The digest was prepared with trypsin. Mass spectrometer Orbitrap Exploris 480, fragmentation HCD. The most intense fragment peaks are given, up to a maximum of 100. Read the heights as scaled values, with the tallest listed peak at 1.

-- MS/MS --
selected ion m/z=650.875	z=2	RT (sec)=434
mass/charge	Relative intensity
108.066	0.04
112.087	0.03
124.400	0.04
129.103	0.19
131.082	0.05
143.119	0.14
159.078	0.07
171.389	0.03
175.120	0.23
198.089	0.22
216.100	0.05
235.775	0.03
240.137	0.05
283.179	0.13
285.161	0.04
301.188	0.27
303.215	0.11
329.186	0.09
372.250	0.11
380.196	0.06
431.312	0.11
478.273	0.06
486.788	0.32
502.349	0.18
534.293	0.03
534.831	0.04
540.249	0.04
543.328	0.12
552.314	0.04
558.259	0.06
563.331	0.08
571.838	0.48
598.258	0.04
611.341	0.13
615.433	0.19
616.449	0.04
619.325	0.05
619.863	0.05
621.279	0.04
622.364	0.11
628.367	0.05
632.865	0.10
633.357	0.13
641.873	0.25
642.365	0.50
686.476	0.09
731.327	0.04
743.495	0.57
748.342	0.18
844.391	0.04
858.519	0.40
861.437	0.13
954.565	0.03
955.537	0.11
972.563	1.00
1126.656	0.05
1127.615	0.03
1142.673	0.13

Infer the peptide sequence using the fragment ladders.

Precursor record: m/z 650.875 | charge 2+ | neutral mass 1299.735 Da.

Reading from the C-terminal end, the y series starts at water plus a proton (19.018):
y1 175.120: +156.102 = R
y2 303.215: +128.095 = K
y3 431.312: +128.097 = K
y4 502.349: +71.037 = A
y5 615.433: +113.084 = L/I
y6 686.476: +71.043 = A
y7 743.495: +57.019 = G
y8 858.519: +115.024 = D
y9 972.563: +114.044 = N
y11 1142.673: +170.110 = a gap that fits A + V, or G + L/I (order open)
From the last y ion to the whole peptide (MH+): 158.07 = a gap that fits A + S, or G + T (order open)

b series (read from the N-terminus; start 1.007, a proton):
b2 159.078: +158.071 = a gap that fits A + S, or G + T (order open)
b3 216.100: +57.022 = G
b4 329.186: +113.086 = L/I
b6 558.259: +229.073 = a gap that fits D + N (order open)

The steps fix [158.071 Da]GLNDGALAKKR, where a mass stands for residues that they leave open. L is written for L/I.

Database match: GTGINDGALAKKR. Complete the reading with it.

GT accounts for the 158.071 gap (calc. 158.069).
Total: 1299.726 Da calculated, 1299.735 Da from the precursor.

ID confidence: 99%
Interpreted peaks: 112.09 is Imm-R-NH3, 131.08 is a_2+, 159.08 is b_2+, 175.12 is y_1+, 198.09 is b_3-H2O+, 216.10 is b_3+, 301.19 is a_4+, 303.22 is y_2+, 329.19 is b_4+, 372.25 is y_7++, 431.31 is y_3+, 478.27 is y_9-NH3++, 486.79 is y_9++, 502.35 is y_4+, 540.25 is b_6-H2O+, 543.33 is y_10++, 558.26 is b_6+, 563.33 is y_11-NH3++, 571.84 is y_11++, 615.43 is y_5+, 622.36 is y_12++, 641.87 is p-H2O++, 642.37 is p-NH3++, 686.48 is y_6+, 743.50 is y_7+, 858.52 is y_8+, 955.54 is y_9-NH3+, 972.56 is y_9+, 1142.67 is y_11+